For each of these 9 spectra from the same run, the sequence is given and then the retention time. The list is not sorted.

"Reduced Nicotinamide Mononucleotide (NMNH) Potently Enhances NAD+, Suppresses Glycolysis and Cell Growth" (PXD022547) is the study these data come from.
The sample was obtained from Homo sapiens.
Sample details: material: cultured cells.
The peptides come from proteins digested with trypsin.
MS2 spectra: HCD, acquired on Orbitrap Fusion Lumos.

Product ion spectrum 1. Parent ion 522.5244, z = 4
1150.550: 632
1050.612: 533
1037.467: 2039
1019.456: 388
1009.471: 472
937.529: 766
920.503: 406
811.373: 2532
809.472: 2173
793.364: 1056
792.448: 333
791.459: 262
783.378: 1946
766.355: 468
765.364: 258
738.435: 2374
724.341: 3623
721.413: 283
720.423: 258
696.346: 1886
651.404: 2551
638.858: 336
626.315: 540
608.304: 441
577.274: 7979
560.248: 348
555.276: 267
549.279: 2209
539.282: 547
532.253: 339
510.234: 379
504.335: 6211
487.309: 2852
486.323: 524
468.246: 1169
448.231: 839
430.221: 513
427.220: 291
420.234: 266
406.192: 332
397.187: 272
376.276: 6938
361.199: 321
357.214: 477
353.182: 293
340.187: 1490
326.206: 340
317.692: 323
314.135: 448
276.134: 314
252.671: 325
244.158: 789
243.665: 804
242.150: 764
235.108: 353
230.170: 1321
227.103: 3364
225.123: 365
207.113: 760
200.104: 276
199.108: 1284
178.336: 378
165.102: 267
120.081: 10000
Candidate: RFGSEFSPELQASFQK(+229.16)
Confidence: 99%
Marked peaks:
1150.550: 632 "b10"
1050.612: 533 "y7"
1037.467: 2039 "b9"
1019.456: 388 "b9-H2O"
1009.471: 472 "a9"
937.529: 766 "y6"
920.503: 406 "y6-NH3"
811.373: 2532 "b7"
809.472: 2173 "y5"
793.364: 1056 "b7-H2O"
792.448: 333 "y5-NH3"
791.459: 262 "y5-H2O"
783.378: 1946 "b14-H2O(2+)"
766.355: 468 "none"
765.364: 258 "none"
738.435: 2374 "y4"
724.341: 3623 "b6"
721.413: 283 "y4-NH3"
720.423: 258 "y4-H2O"
696.346: 1886 "a6"
651.404: 2551 "y3"
638.858: 336 "y9(2+)"
626.315: 540 "internal-PELQAS"
608.304: 441 "none"
577.274: 7979 "b5"
560.248: 348 "b5-NH3"
555.276: 267 "none"
549.279: 2209 "a5"
539.282: 547 "internal-PELQA"
532.253: 339 "none"
510.234: 379 "b9-H2O(2+)"
504.335: 6211 "y2"
487.309: 2852 "y2-NH3"
486.323: 524 "y2-H2O"
468.246: 1169 "internal-PELQ"
448.231: 839 "b4"
430.221: 513 "b4-H2O"
427.220: 291 "internal-SPEL"
420.234: 266 "a4"
406.192: 332 "b7(2+)"
397.187: 272 "b7-H2O(2+)"
376.276: 6938 "y1"
361.199: 321 "b3"
357.214: 477 "none"
353.182: 293 "none"
340.187: 1490 "internal-PEL"
326.206: 340 "y3(2+)"
317.692: 323 "y3-NH3(2+)"
314.135: 448 "internal-SPE"
276.134: 314 "internal-FQ"
252.671: 325 "y2(2+)"
244.158: 789 "y2-NH3(2+)"
243.665: 804 "none"
242.150: 764 "internal-LQ"
235.108: 353 "internal-FS"
230.170: 1321 "intact tag"
227.103: 3364 "internal-PE"
225.123: 365 "none"
207.113: 760 "internal-FS-CO"
200.104: 276 "internal-QA"
199.108: 1284 "internal-PE-CO"
178.336: 378 "none"
165.102: 267 "none"
120.081: 10000 "imm. F"
Recorded at 57.5 min

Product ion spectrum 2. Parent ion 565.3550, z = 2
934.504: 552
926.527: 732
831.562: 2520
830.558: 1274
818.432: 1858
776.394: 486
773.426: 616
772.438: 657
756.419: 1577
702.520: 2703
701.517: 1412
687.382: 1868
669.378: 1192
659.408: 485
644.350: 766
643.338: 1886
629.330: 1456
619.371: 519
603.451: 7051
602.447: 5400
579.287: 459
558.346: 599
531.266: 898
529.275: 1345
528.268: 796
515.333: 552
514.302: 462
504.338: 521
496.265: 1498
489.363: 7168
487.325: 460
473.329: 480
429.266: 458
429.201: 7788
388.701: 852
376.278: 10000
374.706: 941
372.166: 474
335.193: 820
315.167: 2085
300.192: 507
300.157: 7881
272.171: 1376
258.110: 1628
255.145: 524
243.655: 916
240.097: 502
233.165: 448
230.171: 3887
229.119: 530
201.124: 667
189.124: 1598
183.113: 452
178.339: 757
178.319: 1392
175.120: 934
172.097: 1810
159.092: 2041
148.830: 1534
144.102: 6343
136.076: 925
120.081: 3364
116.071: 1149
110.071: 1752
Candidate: AVEEVILK(+229.16)
Confidence: 98%
Marked peaks:
934.504: 552 "none"
926.527: 732 "none"
831.562: 2520 "none"
830.558: 1274 "y5"
818.432: 1858 "none"
776.394: 486 "none"
773.426: 616 "none"
772.438: 657 "none"
756.419: 1577 "none"
702.520: 2703 "none"
701.517: 1412 "y4"
687.382: 1868 "none"
669.378: 1192 "none"
659.408: 485 "none"
644.350: 766 "none"
643.338: 1886 "none"
629.330: 1456 "none"
619.371: 519 "none"
603.451: 7051 "none"
602.447: 5400 "y3"
579.287: 459 "none"
558.346: 599 "none"
531.266: 898 "none"
529.275: 1345 "none"
528.268: 796 "b5"
515.333: 552 "none"
514.302: 462 "none"
504.338: 521 "none"
496.265: 1498 "none"
489.363: 7168 "y2"
487.325: 460 "none"
473.329: 480 "none"
429.266: 458 "none"
429.201: 7788 "b4"
388.701: 852 "none"
376.278: 10000 "y1"
374.706: 941 "none"
372.166: 474 "none"
335.193: 820 "none"
315.167: 2085 "none"
300.192: 507 "none"
300.157: 7881 "b3"
272.171: 1376 "none"
258.110: 1628 "none"
255.145: 524 "none"
243.655: 916 "none"
240.097: 502 "none"
233.165: 448 "none"
230.171: 3887 "intact tag"
229.119: 530 "none"
201.124: 667 "none"
189.124: 1598 "none"
183.113: 452 "none"
178.339: 757 "none"
178.319: 1392 "none"
175.120: 934 "none"
172.097: 1810 "none"
159.092: 2041 "none"
148.830: 1534 "none"
144.102: 6343 "none"
136.076: 925 "none"
120.081: 3364 "none"
116.071: 1149 "none"
110.071: 1752 "none"
Recorded at 89.7 min

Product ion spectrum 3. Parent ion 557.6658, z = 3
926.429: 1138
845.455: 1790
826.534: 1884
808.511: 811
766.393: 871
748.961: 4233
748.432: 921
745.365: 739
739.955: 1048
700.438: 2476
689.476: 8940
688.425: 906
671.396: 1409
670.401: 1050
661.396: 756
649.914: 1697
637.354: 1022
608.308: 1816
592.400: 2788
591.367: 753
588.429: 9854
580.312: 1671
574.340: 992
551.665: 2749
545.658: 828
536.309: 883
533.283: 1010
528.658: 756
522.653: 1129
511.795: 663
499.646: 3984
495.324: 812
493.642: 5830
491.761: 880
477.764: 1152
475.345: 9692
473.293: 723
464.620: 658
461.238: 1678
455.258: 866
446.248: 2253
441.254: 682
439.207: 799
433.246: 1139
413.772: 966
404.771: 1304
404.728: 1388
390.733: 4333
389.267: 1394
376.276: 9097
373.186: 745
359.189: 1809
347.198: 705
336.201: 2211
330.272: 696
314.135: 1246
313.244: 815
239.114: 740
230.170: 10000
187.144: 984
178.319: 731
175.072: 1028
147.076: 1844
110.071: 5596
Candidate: SSPTDK(+229.16)HTLVK(+229.16)
Confidence: 99%
Marked peaks:
926.429: 1138 "none"
845.455: 1790 "b6"
826.534: 1884 "y5"
808.511: 811 "none"
766.393: 871 "none"
748.961: 4233 "y9(2+)"
748.432: 921 "none"
745.365: 739 "none"
739.955: 1048 "y9-H2O(2+)"
700.438: 2476 "y8(2+)"
689.476: 8940 "y4"
688.425: 906 "none"
671.396: 1409 "internal-PTDK(+229.16)"
670.401: 1050 "none"
661.396: 756 "none"
649.914: 1697 "y7(2+)"
637.354: 1022 "none"
608.308: 1816 "none"
592.400: 2788 "y6(2+)"
591.367: 753 "none"
588.429: 9854 "y3"
580.312: 1671 "none"
574.340: 992 "internal-TDK(+229.16)"
551.665: 2749 "precursor-H2O(3+)"
545.658: 828 "none"
536.309: 883 "none"
533.283: 1010 "b8-H2O(2+)"
528.658: 756 "y10(3+)"
522.653: 1129 "none"
511.795: 663 "none"
499.646: 3984 "y9(3+)"
495.324: 812 "internal-K(+229.16)H"
493.642: 5830 "none"
491.761: 880 "b7(2+)"
477.764: 1152 "none"
475.345: 9692 "y2"
473.293: 723 "internal-DK(+229.16)"
464.620: 658 "none"
461.238: 1678 "none"
455.258: 866 "none"
446.248: 2253 "none"
441.254: 682 "none"
439.207: 799 "none"
433.246: 1139 "none"
413.772: 966 "y5(2+)"
404.771: 1304 "y5-H2O(2+)"
404.728: 1388 "none"
390.733: 4333 "none"
389.267: 1394 "none"
376.276: 9097 "y1"
373.186: 745 "none"
359.189: 1809 "none"
347.198: 705 "none"
336.201: 2211 "none"
330.272: 696 "none"
314.135: 1246 "internal-PTD"
313.244: 815 "none"
239.114: 740 "internal-HT"
230.170: 10000 "intact tag"
187.144: 984 "none"
178.319: 731 "none"
175.072: 1028 "b2"
147.076: 1844 "a2"
110.071: 5596 "imm. H"
Recorded at 26.6 min

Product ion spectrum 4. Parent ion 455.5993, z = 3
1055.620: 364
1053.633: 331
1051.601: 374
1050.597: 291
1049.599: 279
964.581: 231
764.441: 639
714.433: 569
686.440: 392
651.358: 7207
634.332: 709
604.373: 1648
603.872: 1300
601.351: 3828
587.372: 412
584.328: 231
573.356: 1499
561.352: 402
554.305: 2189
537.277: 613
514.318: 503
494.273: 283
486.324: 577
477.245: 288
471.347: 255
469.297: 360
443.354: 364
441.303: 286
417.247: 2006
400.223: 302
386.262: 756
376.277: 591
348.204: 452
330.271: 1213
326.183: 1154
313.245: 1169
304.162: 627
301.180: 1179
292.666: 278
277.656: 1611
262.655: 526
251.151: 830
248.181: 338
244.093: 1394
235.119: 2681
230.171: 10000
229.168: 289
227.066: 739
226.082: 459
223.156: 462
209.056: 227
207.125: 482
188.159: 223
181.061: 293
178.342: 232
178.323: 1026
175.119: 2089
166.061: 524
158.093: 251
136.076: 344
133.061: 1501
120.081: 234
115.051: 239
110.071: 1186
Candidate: DQK(+229.16)LPHLER
Confidence: 99%
Marked peaks:
1055.620: 364 "none"
1053.633: 331 "none"
1051.601: 374 "none"
1050.597: 291 "none"
1049.599: 279 "none"
964.581: 231 "none"
764.441: 639 "y6"
714.433: 569 "b4"
686.440: 392 "a4"
651.358: 7207 "y5"
634.332: 709 "y5-NH3"
604.373: 1648 "none"
603.872: 1300 "none"
601.351: 3828 "b3"
587.372: 412 "none"
584.328: 231 "b3-NH3"
573.356: 1499 "a3"
561.352: 402 "y7(2+)"
554.305: 2189 "y4"
537.277: 613 "y4-NH3"
514.318: 503 "none"
494.273: 283 "none"
486.324: 577 "internal-QK(+229.16)"
477.245: 288 "internal-PHLE"
471.347: 255 "internal-K(+229.16)L"
469.297: 360 "none"
443.354: 364 "internal-K(+229.16)L-CO"
441.303: 286 "none"
417.247: 2006 "y3"
400.223: 302 "y3-NH3"
386.262: 756 "none"
376.277: 591 "none"
348.204: 452 "internal-LPH"
330.271: 1213 "none"
326.183: 1154 "y5(2+)"
313.245: 1169 "none"
304.162: 627 "y2"
301.180: 1179 "b3(2+)"
292.666: 278 "b3-NH3(2+)"
277.656: 1611 "y4(2+)"
262.655: 526 "none"
251.151: 830 "internal-HL"
248.181: 338 "none"
244.093: 1394 "b2"
235.119: 2681 "internal-PH"
230.171: 10000 "intact tag"
229.168: 289 "none"
227.066: 739 "b2-NH3"
226.082: 459 "b2-H2O"
223.156: 462 "internal-HL-CO"
209.056: 227 "none"
207.125: 482 "internal-PH-CO"
188.159: 223 "none"
181.061: 293 "none"
178.342: 232 "none"
178.323: 1026 "none"
175.119: 2089 "y1"
166.061: 524 "none"
158.093: 251 "y1-NH3"
136.076: 344 "none"
133.061: 1501 "none"
120.081: 234 "none"
115.051: 239 "none"
110.071: 1186 "imm. H"
Recorded at 27.1 min

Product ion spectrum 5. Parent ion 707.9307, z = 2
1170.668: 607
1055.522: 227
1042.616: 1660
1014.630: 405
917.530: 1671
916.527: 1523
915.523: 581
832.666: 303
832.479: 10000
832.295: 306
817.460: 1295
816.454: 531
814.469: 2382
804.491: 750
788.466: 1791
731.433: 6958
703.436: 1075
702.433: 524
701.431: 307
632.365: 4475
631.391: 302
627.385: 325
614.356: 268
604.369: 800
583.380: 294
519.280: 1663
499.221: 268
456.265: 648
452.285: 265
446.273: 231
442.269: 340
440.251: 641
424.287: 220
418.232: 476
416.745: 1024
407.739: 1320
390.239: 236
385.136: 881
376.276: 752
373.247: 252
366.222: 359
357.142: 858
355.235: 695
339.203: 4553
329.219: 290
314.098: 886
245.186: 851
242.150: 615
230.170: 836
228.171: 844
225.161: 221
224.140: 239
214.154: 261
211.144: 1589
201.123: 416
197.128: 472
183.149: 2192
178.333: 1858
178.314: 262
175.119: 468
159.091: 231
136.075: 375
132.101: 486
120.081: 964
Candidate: (+229.16)-GMTLVTPLQLL
Confidence: 99%
Marked peaks:
1170.668: 607 "b9"
1055.522: 227 "none"
1042.616: 1660 "b8"
1014.630: 405 "none"
917.530: 1671 "none"
916.527: 1523 "none"
915.523: 581 "none"
832.666: 303 "none"
832.479: 10000 "b6"
832.295: 306 "none"
817.460: 1295 "none"
816.454: 531 "none"
814.469: 2382 "b6-H2O"
804.491: 750 "none"
788.466: 1791 "none"
731.433: 6958 "b5"
703.436: 1075 "a5"
702.433: 524 "none"
701.431: 307 "none"
632.365: 4475 "b4"
631.391: 302 "none"
627.385: 325 "none"
614.356: 268 "b4-H2O"
604.369: 800 "a4"
583.380: 294 "y5"
519.280: 1663 "b3"
499.221: 268 "none"
456.265: 648 "none"
452.285: 265 "internal-PLQL"
446.273: 231 "none"
442.269: 340 "none"
440.251: 641 "internal-TPLQ"
424.287: 220 "none"
418.232: 476 "b2"
416.745: 1024 "none"
407.739: 1320 "none"
390.239: 236 "a2"
385.136: 881 "none"
376.276: 752 "none"
373.247: 252 "y3"
366.222: 359 "none"
357.142: 858 "none"
355.235: 695 "y3-H2O"
339.203: 4553 "internal-PLQ"
329.219: 290 "none"
314.098: 886 "none"
245.186: 851 "y2"
242.150: 615 "internal-LQ"
230.170: 836 "intact tag"
228.171: 844 "none"
225.161: 221 "none"
224.140: 239 "none"
214.154: 261 "internal-LQ-CO"
211.144: 1589 "internal-PL"
201.123: 416 "internal-VT"
197.128: 472 "none"
183.149: 2192 "internal-PL-CO"
178.333: 1858 "none"
178.314: 262 "none"
175.119: 468 "none"
159.091: 231 "none"
136.075: 375 "none"
132.101: 486 "y1"
120.081: 964 "none"
Recorded at 107.2 min

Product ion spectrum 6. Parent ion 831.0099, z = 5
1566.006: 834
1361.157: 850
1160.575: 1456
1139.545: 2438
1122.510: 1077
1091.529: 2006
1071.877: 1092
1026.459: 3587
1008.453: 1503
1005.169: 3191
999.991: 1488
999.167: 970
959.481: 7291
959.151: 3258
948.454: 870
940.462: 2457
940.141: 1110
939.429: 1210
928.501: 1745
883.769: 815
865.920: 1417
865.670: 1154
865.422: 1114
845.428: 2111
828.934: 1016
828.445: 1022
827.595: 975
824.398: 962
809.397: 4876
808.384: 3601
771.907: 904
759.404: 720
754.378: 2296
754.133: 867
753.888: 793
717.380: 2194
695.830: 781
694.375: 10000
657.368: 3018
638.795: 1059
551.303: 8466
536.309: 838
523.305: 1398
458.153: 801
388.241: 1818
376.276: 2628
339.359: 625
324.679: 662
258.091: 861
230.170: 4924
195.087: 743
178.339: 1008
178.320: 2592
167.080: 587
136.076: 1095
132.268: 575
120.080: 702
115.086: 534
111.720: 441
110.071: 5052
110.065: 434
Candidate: (+229.16)-ASYPC(+57.02)MSLHGGIDQYDRDSIINDFK(+229.16)N(+0.98)GTC(+57.02)K(+229.16)
Confidence: 98%
Marked peaks:
1566.006: 834 "none"
1361.157: 850 "none"
1160.575: 1456 "none"
1139.545: 2438 "b8"
1122.510: 1077 "none"
1091.529: 2006 "none"
1071.877: 1092 "none"
1026.459: 3587 "b7"
1008.453: 1503 "b7-H2O"
1005.169: 3191 "none"
999.991: 1488 "none"
999.167: 970 "none"
959.481: 7291 "y21(3+) 13C"
959.151: 3258 "y21(3+)"
948.454: 870 "none"
940.462: 2457 "none"
940.141: 1110 "y20(3+)"
939.429: 1210 "b6"
928.501: 1745 "y12(2+)"
883.769: 815 "none"
865.920: 1417 "none"
865.670: 1154 "none"
865.422: 1114 "none"
845.428: 2111 "none"
828.934: 1016 "none"
828.445: 1022 "y10(2+)"
827.595: 975 "precursor-NH3(5+)"
824.398: 962 "none"
809.397: 4876 "y5"
808.384: 3601 "b5"
771.907: 904 "y9(2+)"
759.404: 720 "none"
754.378: 2296 "none"
754.133: 867 "none"
753.888: 793 "none"
717.380: 2194 "none"
695.830: 781 "b11(2+)"
694.375: 10000 "y4"
657.368: 3018 "y7(2+)"
638.795: 1059 "b9(2+)"
551.303: 8466 "b3"
536.309: 838 "y2"
523.305: 1398 "a3"
458.153: 801 "none"
388.241: 1818 "b2"
376.276: 2628 "y1"
339.359: 625 "none"
324.679: 662 "none"
258.091: 861 "internal-PC(+57.02)"
230.170: 4924 "intact tag"
195.087: 743 "internal-HG"
178.339: 1008 "none"
178.320: 2592 "none"
167.080: 587 "none"
136.076: 1095 "imm. Y"
132.268: 575 "none"
120.080: 702 "imm. F"
115.086: 534 "none"
111.720: 441 "none"
110.071: 5052 "imm. H"
110.065: 434 "none"
Recorded at 69.3 min

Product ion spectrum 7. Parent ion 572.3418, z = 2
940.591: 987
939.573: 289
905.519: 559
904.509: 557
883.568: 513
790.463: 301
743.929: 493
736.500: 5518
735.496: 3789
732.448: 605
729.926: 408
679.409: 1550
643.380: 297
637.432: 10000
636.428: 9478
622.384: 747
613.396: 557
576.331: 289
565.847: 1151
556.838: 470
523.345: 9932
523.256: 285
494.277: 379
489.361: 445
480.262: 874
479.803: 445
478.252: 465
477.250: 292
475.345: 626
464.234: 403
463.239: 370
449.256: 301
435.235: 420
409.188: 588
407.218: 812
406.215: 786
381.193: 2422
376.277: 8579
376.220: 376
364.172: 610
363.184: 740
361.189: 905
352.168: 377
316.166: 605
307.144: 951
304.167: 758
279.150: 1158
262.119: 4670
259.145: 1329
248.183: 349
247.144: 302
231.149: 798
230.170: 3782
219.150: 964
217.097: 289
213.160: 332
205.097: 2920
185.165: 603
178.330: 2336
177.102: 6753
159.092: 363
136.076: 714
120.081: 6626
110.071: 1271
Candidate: GFGFVLFK(+229.16)
Confidence: 99%
Marked peaks:
940.591: 987 "none"
939.573: 289 "none"
905.519: 559 "none"
904.509: 557 "none"
883.568: 513 "none"
790.463: 301 "none"
743.929: 493 "none"
736.500: 5518 "none"
735.496: 3789 "y4"
732.448: 605 "none"
729.926: 408 "none"
679.409: 1550 "none"
643.380: 297 "none"
637.432: 10000 "none"
636.428: 9478 "y3"
622.384: 747 "none"
613.396: 557 "none"
576.331: 289 "none"
565.847: 1151 "none"
556.838: 470 "none"
523.345: 9932 "y2"
523.256: 285 "none"
494.277: 379 "none"
489.361: 445 "none"
480.262: 874 "none"
479.803: 445 "none"
478.252: 465 "none"
477.250: 292 "none"
475.345: 626 "none"
464.234: 403 "none"
463.239: 370 "none"
449.256: 301 "none"
435.235: 420 "none"
409.188: 588 "b4"
407.218: 812 "none"
406.215: 786 "none"
381.193: 2422 "a4"
376.277: 8579 "y1"
376.220: 376 "none"
364.172: 610 "none"
363.184: 740 "none"
361.189: 905 "none"
352.168: 377 "internal-FGF"
316.166: 605 "none"
307.144: 951 "none"
304.167: 758 "internal-GFV"
279.150: 1158 "none"
262.119: 4670 "b3"
259.145: 1329 "none"
248.183: 349 "none"
247.144: 302 "internal-FV"
231.149: 798 "none"
230.170: 3782 "intact tag"
219.150: 964 "internal-FV-CO"
217.097: 289 "none"
213.160: 332 "internal-VL"
205.097: 2920 "b2"
185.165: 603 "internal-VL-CO"
178.330: 2336 "none"
177.102: 6753 "a2"
159.092: 363 "none"
136.076: 714 "none"
120.081: 6626 "imm. F"
110.071: 1271 "none"
Recorded at 78.9 min

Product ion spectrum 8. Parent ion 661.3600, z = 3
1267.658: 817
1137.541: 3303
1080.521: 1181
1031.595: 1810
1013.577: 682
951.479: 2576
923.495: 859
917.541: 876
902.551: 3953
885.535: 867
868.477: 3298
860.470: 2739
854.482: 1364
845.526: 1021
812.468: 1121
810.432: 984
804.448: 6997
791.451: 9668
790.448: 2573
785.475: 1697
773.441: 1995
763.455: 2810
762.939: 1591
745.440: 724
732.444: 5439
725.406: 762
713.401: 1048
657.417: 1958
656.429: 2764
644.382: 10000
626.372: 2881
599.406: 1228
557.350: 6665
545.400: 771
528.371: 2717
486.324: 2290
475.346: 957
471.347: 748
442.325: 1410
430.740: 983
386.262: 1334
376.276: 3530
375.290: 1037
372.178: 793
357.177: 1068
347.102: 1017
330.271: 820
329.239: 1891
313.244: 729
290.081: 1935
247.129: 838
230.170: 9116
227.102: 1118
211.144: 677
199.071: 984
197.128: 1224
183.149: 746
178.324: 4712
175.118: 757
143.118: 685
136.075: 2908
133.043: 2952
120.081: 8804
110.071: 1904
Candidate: (+229.16)-VLDSFC(+57.02)EGLK(+229.16)QLD
Confidence: 99%
Marked peaks:
1267.658: 817 "none"
1137.541: 3303 "b8"
1080.521: 1181 "b7"
1031.595: 1810 "y7"
1013.577: 682 "y7-H2O"
951.479: 2576 "b6"
923.495: 859 "none"
917.541: 876 "none"
902.551: 3953 "y6"
885.535: 867 "none"
868.477: 3298 "b11(2+)"
860.470: 2739 "none"
854.482: 1364 "none"
845.526: 1021 "y5"
812.468: 1121 "none"
810.432: 984 "none"
804.448: 6997 "b10(2+)"
791.451: 9668 "b5"
790.448: 2573 "none"
785.475: 1697 "none"
773.441: 1995 "b5-H2O"
763.455: 2810 "a5"
762.939: 1591 "none"
745.440: 724 "none"
732.444: 5439 "y4"
725.406: 762 "none"
713.401: 1048 "none"
657.417: 1958 "internal-EGLK(+229.16)"
656.429: 2764 "internal-GLK(+229.16)Q"
644.382: 10000 "b4"
626.372: 2881 "b4-H2O"
599.406: 1228 "internal-LK(+229.16)Q"
557.350: 6665 "b3"
545.400: 771 "none"
528.371: 2717 "internal-GLK(+229.16)"
486.324: 2290 "internal-K(+229.16)Q"
475.346: 957 "none"
471.347: 748 "internal-LK(+229.16)"
442.325: 1410 "b2"
430.740: 983 "none"
386.262: 1334 "none"
376.276: 3530 "none"
375.290: 1037 "none"
372.178: 793 "none"
357.177: 1068 "y3-H2O"
347.102: 1017 "internal-C(+57.02)EG"
330.271: 820 "none"
329.239: 1891 "b1"
313.244: 729 "none"
290.081: 1935 "internal-C(+57.02)E"
247.129: 838 "y2"
230.170: 9116 "intact tag"
227.102: 1118 "none"
211.144: 677 "none"
199.071: 984 "none"
197.128: 1224 "none"
183.149: 746 "none"
178.324: 4712 "none"
175.118: 757 "none"
143.118: 685 "none"
136.075: 2908 "none"
133.043: 2952 "imm. C(cam)"
120.081: 8804 "imm. F"
110.071: 1904 "none"
Recorded at 85.4 min

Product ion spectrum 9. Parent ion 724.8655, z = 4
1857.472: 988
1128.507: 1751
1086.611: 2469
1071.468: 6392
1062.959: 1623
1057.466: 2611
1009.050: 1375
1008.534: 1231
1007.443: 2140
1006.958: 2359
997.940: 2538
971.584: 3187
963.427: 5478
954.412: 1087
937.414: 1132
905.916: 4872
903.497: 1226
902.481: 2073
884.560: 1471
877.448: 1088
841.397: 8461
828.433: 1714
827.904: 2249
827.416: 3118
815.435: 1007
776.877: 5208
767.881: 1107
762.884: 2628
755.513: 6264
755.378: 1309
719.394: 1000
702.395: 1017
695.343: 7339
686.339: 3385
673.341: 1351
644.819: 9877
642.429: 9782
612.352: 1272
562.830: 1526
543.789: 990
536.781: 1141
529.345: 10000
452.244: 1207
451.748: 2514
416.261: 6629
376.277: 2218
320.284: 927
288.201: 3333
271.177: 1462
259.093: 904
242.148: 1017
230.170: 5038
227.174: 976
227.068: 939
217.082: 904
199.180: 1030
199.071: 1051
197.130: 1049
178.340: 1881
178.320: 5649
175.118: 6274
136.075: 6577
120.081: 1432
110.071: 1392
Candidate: TDK(+229.16)GRDPSSDTYEEDSELLLQIR
Confidence: 99%
Marked peaks:
1857.472: 988 "none"
1128.507: 1751 "none"
1086.611: 2469 "y9"
1071.468: 6392 "b17(2+)"
1062.959: 1623 "b17-NH3(2+)"
1057.466: 2611 "none"
1009.050: 1375 "none"
1008.534: 1231 "none"
1007.443: 2140 "none"
1006.958: 2359 "none"
997.940: 2538 "b16-H2O(2+)"
971.584: 3187 "y8"
963.427: 5478 "b15(2+)"
954.412: 1087 "none"
937.414: 1132 "none"
905.916: 4872 "b14(2+)"
903.497: 1226 "none"
902.481: 2073 "b6"
884.560: 1471 "y7"
877.448: 1088 "none"
841.397: 8461 "b13(2+)"
828.433: 1714 "none"
827.904: 2249 "none"
827.416: 3118 "none"
815.435: 1007 "none"
776.877: 5208 "b12(2+)"
767.881: 1107 "none"
762.884: 2628 "none"
755.513: 6264 "y6"
755.378: 1309 "none"
719.394: 1000 "none"
702.395: 1017 "none"
695.343: 7339 "b11(2+)"
686.339: 3385 "b11-H2O(2+)"
673.341: 1351 "none"
644.819: 9877 "b10(2+)"
642.429: 9782 "y5"
612.352: 1272 "none"
562.830: 1526 "none"
543.789: 990 "b8(2+)"
536.781: 1141 "none"
529.345: 10000 "y4"
452.244: 1207 "none"
451.748: 2514 "b6(2+)"
416.261: 6629 "y3"
376.277: 2218 "none"
320.284: 927 "none"
288.201: 3333 "y2"
271.177: 1462 "y2-NH3"
259.093: 904 "internal-EE"
242.148: 1017 "internal-LQ"
230.170: 5038 "intact tag"
227.174: 976 "internal-LL"
227.068: 939 "none"
217.082: 904 "b2"
199.180: 1030 "internal-LL-CO"
199.071: 1051 "b2-H2O"
197.130: 1049 "none"
178.340: 1881 "none"
178.320: 5649 "none"
175.118: 6274 "y1"
136.075: 6577 "imm. Y"
120.081: 1432 "none"
110.071: 1392 "none"
Recorded at 61.3 min